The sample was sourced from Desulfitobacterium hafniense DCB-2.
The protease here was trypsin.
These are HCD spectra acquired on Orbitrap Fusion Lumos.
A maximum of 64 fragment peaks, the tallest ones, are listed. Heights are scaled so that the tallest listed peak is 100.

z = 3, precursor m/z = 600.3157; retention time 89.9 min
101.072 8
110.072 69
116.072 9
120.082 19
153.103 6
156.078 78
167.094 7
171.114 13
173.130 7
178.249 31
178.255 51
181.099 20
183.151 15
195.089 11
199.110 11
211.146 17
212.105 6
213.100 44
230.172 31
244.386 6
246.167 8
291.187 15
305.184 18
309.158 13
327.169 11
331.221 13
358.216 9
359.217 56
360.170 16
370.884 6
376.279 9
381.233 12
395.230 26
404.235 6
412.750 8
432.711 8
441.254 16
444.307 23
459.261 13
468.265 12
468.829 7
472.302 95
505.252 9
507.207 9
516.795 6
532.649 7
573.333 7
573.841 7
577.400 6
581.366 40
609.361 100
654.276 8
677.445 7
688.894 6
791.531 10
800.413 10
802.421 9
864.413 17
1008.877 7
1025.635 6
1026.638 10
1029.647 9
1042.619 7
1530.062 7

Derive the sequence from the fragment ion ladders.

The neutral mass of the precursor (m/z 600.3157, 3+) is 1797.925 Da.

Take water plus a proton (19.018) as the start and read the y series from the C-terminus:
y1 156.078: +137.060 = H
y2 213.100: +57.022 = G
y3 360.170: +147.070 = F
y4 507.207: +147.037 = M(+15.99)
y5 654.276: +147.069 = F
y7 864.413: +210.137 = possibly L/I + P
Mass difference, last y ion to MH+: 934.52 = a gap, not read here

b ladder as read from the N-terminus, with a proton (1.007) as the base:
b1 359.217: +358.210 = E with the terminal +229.16
b2 472.302: +113.085 = L/I
b3 609.361: +137.059 = H

Joining the ladders at b 609.361 and y 864.413: 326.17 = a gap, not read here

Putting the steps together: [TMT6plex]-ELH[326.17][210.137]FM[Oxidation]FGH. This is not a full sequence. Mass does not tell L from I, so L stands for either.

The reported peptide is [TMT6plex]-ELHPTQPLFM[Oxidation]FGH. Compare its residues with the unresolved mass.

Gap 326.17 -> PTQ (326.159)
Gap 210.137 -> PL (210.137)
Total: 1797.908 Da calculated, 1797.925 Da from the precursor.

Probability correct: 99%
Fragment ions: 101.072 immonium Q; 110.072 immonium H; 120.082 immonium F; 156.078 y1; 171.114 int(PT-CO); 181.099 int(PT-H2O); 183.151 int(PL-CO); 195.089 y2-H2O; 199.110 int(PT); 211.146 int(PL); 213.100 y2; 230.172 whole tag; 305.184 b3^2; 309.158 int(PTQ-H2O); 327.169 int(PTQ); 331.221 a1; 358.216 int(PLF); 359.217 b1; 360.170 y3; 395.230 b5-H2O^2; 404.235 b5^2; 432.711 y7^2; 444.307 a2; 459.261 b6-H2O^2; 468.265 b6^2; 472.302 b2; 505.252 int(PLFM[Oxidation]); 507.207 y4; 516.795 b7^2; 573.333 b8^2; 581.366 a3; 609.361 b3; 654.276 y5; 800.413 y7-CH4SO; 864.413 y7